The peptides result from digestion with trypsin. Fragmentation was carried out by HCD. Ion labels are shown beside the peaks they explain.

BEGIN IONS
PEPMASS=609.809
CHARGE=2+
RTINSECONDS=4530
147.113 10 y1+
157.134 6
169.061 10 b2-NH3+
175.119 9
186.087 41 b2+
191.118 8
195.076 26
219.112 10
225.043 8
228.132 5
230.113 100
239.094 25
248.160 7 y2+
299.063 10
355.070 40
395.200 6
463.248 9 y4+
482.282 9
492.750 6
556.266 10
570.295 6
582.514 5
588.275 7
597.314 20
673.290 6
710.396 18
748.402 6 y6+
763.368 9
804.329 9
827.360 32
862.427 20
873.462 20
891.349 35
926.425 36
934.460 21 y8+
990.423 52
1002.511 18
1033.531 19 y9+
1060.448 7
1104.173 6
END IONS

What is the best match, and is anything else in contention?
GQVADWVNTTK (prob. 0.99)